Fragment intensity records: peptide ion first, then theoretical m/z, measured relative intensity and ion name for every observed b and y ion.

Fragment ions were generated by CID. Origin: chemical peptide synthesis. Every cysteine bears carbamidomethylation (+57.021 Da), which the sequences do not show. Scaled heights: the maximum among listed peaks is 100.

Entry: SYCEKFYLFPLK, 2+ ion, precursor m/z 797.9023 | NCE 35
add_peak(251.103, 3) b2
add_peak(260.197, 5) y2
add_peak(357.250, 84) y3
add_peak(411.133, 12) b3
add_peak(504.318, 55) y4
add_peak(528.318, 2) y8^2
add_peak(540.176, 12) b4
add_peak(617.402, 21) y5
add_peak(619.781, 1) b9^2
add_peak(668.271, 10) b5
add_peak(672.855, 100) y10^2
add_peak(754.386, 12) y11^2
add_peak(780.465, 54) y6
add_peak(815.339, 21) b6
add_peak(927.534, 87) y7
add_peak(978.403, 19) b7
add_peak(1055.629, 43) y8
add_peak(1091.487, 46) b8
add_peak(1184.671, 32) y9
add_peak(1238.555, 92) b9
add_peak(1335.608, 3) b10
add_peak(1344.702, 21) y10
add_peak(1448.692, 18) b11

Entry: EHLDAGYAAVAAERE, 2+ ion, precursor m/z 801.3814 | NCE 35
add_peak(267.109, 12) b2
add_peak(304.162, 10) y2
add_peak(380.193, 16) b3
add_peak(433.204, 13) y3
add_peak(495.220, 9) b4
add_peak(504.241, 37) y4
add_peak(549.764, 5) b11^2
add_peak(566.257, 19) b5
add_peak(575.278, 88) y5
add_peak(623.278, 10) b6
add_peak(668.331, 1) y13^2
add_peak(674.347, 41) y6
add_peak(727.855, 21) b14^2
add_peak(736.860, 14) y14^2
add_peak(745.384, 50) y7
add_peak(786.342, 17) b7
add_peak(816.421, 70) y8
add_peak(857.379, 19) b8
add_peak(928.416, 17) b9
add_peak(979.484, 34) y9
add_peak(1027.484, 31) b10
add_peak(1036.506, 100) y10
add_peak(1098.521, 15) b11
add_peak(1107.543, 50) y11
add_peak(1169.559, 7) b12
add_peak(1222.570, 66) y12
add_peak(1298.601, 6) b13
add_peak(1335.654, 54) y13

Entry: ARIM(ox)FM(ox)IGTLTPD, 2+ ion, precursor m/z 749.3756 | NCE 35
add_peak(231.098, 23) y2
add_peak(332.145, 20) y3
add_peak(445.229, 2) y4
add_peak(488.265, 11) b4
add_peak(527.265, 4) b9^2
add_peak(546.277, 3) y5
add_peak(583.807, 6) b10^2
add_peak(603.298, 6) y6
add_peak(634.331, 86) b11^2
add_peak(682.857, 7) b12^2
add_peak(713.857, 2) y12^2
add_peak(716.383, 7) y7
add_peak(782.369, 4) b6
add_peak(863.418, 2) y8
add_peak(895.453, 11) b7
add_peak(952.474, 5) b8
add_peak(1010.486, 5) y9
add_peak(1053.522, 5) b9
add_peak(1166.606, 40) b10
add_peak(1267.654, 100) b11
add_peak(1270.606, 1) y11

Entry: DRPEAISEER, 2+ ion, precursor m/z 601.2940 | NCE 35
add_peak(175.119, 2) y1
add_peak(272.135, 4) b2
add_peak(304.162, 14) y2
add_peak(465.730, 3) y8^2
add_peak(498.231, 3) b4
add_peak(514.238, 1) b9^2
add_peak(520.236, 2) y4
add_peak(543.781, 100) y9^2
add_peak(569.268, 2) b5
add_peak(682.352, 2) b6
add_peak(704.357, 6) y6
add_peak(769.384, 1) b7
add_peak(833.400, 1) y7
add_peak(898.427, 20) b8
add_peak(930.453, 18) y8
add_peak(1027.469, 6) b9

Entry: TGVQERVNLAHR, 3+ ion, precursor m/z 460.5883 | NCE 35
add_peak(159.076, 4) b2
add_peak(175.119, 3) y1
add_peak(258.145, 6) b3
add_peak(305.675, 2) y5^2
add_peak(312.178, 4) y2
add_peak(336.177, 2) b6^2
add_peak(383.215, 8) y3
add_peak(386.203, 5) b4
add_peak(433.259, 31) y7^2
add_peak(442.733, 20) b8^2
add_peak(496.299, 5) y4
add_peak(497.781, 26) y8^2
add_peak(499.275, 3) b9^2
add_peak(561.810, 100) y9^2
add_peak(603.323, 4) b11^2
add_peak(610.342, 5) y5
add_peak(611.344, 26) y10^2
add_peak(639.855, 27) y11^2
add_peak(671.347, 1) b6
add_peak(709.410, 1) y6

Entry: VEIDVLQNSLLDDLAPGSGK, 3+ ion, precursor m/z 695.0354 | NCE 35
add_peak(223.124, 1) y5^2
add_peak(229.118, 14) b2
add_peak(291.166, 1) y3
add_peak(342.202, 5) b3
add_peak(372.698, 1) y8^2
add_peak(430.211, 2) y9^2
add_peak(445.241, 53) y5
add_peak(457.229, 8) b4
add_peak(486.753, 4) y10^2
add_peak(516.278, 27) y6
add_peak(543.295, 4) y11^2
add_peak(556.298, 38) b5
add_peak(586.812, 5) y12^2
add_peak(629.362, 10) y7
add_peak(643.833, 12) y13^2
add_peak(669.382, 17) b6
add_peak(707.862, 5) y14^2
add_peak(744.389, 11) y8
add_peak(764.404, 17) y15^2
add_peak(797.440, 14) b7
add_peak(813.938, 3) y16^2
add_peak(859.416, 21) y9
add_peak(871.452, 26) y17^2
add_peak(911.483, 11) b8
add_peak(927.994, 100) y18^2
add_peak(972.500, 17) y10
add_peak(998.515, 10) b9
add_peak(1085.584, 7) y11
add_peak(1111.599, 15) b10
add_peak(1224.683, 4) b11
add_peak(1339.710, 3) b12
add_peak(1454.737, 13) b13

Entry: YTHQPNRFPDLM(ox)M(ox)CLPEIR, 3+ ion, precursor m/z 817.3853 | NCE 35
add_peak(288.203, 6) y2
add_peak(402.177, 4) b3
add_peak(514.298, 8) y4
add_peak(522.754, 2) b8^2
add_peak(530.236, 13) b4
add_peak(541.246, 2) y8^2
add_peak(571.281, 3) b9^2
add_peak(597.788, 2) y9^2
add_peak(627.382, 5) y5
add_peak(628.794, 7) b10^2
add_peak(685.336, 6) b11^2
add_peak(703.827, 9) y11^2
add_peak(741.331, 6) b6
add_peak(758.854, 6) b12^2
add_peak(777.362, 6) y12^2
add_peak(787.413, 12) y6
add_peak(832.371, 2) b13^2
add_peak(855.412, 4) y13^2
add_peak(897.433, 6) b7
add_peak(912.434, 6) y14^2
add_peak(934.448, 3) y7
add_peak(960.960, 100) y15^2
add_peak(968.929, 8) b15^2
add_peak(1017.455, 4) b16^2
add_peak(1024.989, 17) y16^2
add_peak(1044.501, 6) b8
add_peak(1081.976, 19) b17^2
add_peak(1093.519, 6) y17^2
add_peak(1138.518, 2) b18^2
add_peak(1144.043, 2) y18^2
add_peak(1194.568, 5) y9
add_peak(1256.581, 2) b10
add_peak(1406.648, 2) y11

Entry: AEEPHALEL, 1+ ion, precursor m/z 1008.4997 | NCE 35
add_peak(564.241, 11) b5
add_peak(582.325, 7) y5
add_peak(635.278, 38) b6
add_peak(679.377, 61) y6
add_peak(748.362, 80) b7
add_peak(808.420, 9) y7
add_peak(877.405, 100) b8

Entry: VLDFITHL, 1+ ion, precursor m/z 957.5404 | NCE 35
add_peak(269.161, 4) y2
add_peak(328.187, 3) b3
add_peak(370.208, 19) y3
add_peak(475.255, 4) b4
add_peak(483.293, 6) y4
add_peak(588.339, 4) b5
add_peak(630.361, 24) y5
add_peak(689.387, 6) b6
add_peak(745.388, 14) y6
add_peak(826.446, 100) b7
add_peak(858.472, 2) y7

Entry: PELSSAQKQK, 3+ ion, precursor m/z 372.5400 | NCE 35
add_peak(147.113, 9) y1
add_peak(227.103, 31) b2
add_peak(266.166, 6) y4^2
add_peak(275.171, 10) y2
add_peak(301.685, 8) y5^2
add_peak(340.187, 12) b3
add_peak(345.201, 10) y6^2
add_peak(388.717, 19) y7^2
add_peak(403.266, 16) y3
add_peak(421.224, 1) b8^2
add_peak(427.219, 8) b4
add_peak(445.259, 100) y8^2
add_peak(485.254, 11) b9^2
add_peak(509.780, 64) y9^2
add_peak(514.251, 20) b5
add_peak(531.325, 15) y4
add_peak(585.288, 6) b6
add_peak(602.362, 6) y5
add_peak(689.394, 6) y6
add_peak(713.346, 2) b7
add_peak(776.426, 5) y7
add_peak(841.441, 4) b8